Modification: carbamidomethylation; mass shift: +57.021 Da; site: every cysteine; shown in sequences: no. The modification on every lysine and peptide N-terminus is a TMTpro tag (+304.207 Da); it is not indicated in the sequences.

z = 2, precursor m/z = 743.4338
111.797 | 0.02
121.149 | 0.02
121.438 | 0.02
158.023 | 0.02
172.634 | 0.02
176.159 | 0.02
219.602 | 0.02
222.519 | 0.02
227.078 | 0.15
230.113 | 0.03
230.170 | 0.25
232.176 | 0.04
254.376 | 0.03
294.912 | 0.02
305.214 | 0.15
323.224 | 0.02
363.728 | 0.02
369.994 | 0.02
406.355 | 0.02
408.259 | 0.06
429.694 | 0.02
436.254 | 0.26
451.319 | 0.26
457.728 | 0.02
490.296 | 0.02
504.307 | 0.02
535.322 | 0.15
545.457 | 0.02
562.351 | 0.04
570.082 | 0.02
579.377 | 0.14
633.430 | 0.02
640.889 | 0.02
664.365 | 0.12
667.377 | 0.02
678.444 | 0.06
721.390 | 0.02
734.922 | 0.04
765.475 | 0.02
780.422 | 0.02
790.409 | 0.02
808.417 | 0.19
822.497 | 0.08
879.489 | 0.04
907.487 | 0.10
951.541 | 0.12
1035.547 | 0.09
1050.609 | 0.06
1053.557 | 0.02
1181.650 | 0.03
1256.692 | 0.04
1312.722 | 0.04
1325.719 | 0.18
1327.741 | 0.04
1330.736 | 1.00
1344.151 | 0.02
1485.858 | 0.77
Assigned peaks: 305.214 (cleaved tag), 408.259 (a1), 436.254 (b1), 451.319 (y1), 535.322 (b2), 562.351 (y2-NH3), 579.377 (y2), 664.365 (b3), 678.444 (y3), 721.390 (b4), 734.922 (parent-NH3^2+), 765.475 (y4), 780.422 (a5), 790.409 (b5-H2O), 808.417 (b5), 822.497 (y5), 879.489 (a6), 907.487 (b6), 951.541 (y6), 1035.547 (b7), 1050.609 (y7), 1485.858 (parent)
Best hit: MVEGSVQK
Certainty: 99%
Formula: C52[13C]14H114N12[15N]4O19S | Calculated mass: 1484.8518 Da | Explained intensity: 55% | Bonds covered: 7 of 7 | Order not fixed by the main ion series: none

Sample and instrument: Proteins were proteolysed with trypsin. These spectra were measured on Orbitrap Exploris 480. Charge deconvolution was applied to those fragments whose charge was readable.